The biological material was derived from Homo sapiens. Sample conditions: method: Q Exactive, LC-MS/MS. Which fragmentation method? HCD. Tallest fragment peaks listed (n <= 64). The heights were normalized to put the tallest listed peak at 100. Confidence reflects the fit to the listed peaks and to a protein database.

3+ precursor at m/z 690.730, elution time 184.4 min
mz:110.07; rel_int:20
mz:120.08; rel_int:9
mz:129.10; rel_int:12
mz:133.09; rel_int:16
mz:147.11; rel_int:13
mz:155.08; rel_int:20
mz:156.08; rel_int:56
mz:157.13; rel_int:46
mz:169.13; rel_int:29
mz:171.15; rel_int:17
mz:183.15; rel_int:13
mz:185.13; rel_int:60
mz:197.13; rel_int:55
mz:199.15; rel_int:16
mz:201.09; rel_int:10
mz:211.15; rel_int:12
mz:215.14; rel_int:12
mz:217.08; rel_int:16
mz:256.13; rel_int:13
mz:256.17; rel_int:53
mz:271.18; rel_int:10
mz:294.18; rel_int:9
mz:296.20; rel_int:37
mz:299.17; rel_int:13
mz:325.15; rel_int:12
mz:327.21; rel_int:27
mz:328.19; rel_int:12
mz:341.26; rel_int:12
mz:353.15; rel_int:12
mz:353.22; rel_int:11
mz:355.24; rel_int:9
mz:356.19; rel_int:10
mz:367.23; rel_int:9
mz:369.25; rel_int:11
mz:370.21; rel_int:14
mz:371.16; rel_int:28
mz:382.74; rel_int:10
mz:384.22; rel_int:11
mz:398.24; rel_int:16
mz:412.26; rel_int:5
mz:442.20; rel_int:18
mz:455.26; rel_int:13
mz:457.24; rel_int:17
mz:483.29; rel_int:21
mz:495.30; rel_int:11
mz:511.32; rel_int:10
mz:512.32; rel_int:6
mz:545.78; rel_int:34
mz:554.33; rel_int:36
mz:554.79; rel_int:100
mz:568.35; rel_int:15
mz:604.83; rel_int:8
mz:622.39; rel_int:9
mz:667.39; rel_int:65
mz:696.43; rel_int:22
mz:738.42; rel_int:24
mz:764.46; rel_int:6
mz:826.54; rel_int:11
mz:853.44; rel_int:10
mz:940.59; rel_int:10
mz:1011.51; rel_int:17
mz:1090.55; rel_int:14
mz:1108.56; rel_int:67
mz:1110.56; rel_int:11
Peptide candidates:
1) AIAIAAGVPVVPGTDAPITSLH	0.99
Modifications: none; Monoisotopic mass: 2069.1521 Da; Bond coverage: 13 of 21; Protein's organism: Homo sapiens; Measured neutral mass: 2069.168 Da
Peak assignments: H immonium (110.07); internal PG (155.08); y1 (156.08); a2 (157.13); internal VP-CO (169.13); internal VV-CO (171.15); internal PI-CO (183.15); b2 (185.13); internal VP (197.13); internal VV (199.15); internal PI (211.15); internal IT (215.14); internal TD (217.08); internal PGT (256.13); b3 (256.17); internal VPV (296.20); internal AAGV (299.17); internal AIAA (327.21); a4 (341.26); internal GVPV (353.22); y3 (356.19); b4 (369.25); internal PGTD (371.16); internal PGTDA (442.20); y4 (457.24); b6 (511.32); y11-H2O^2 (545.78); y11^2 (554.79); b7 (568.35); y7 (738.42); b9 (764.46); y8 (853.44); y10 (1011.51); y11-H2O (1090.55); y11 (1108.56)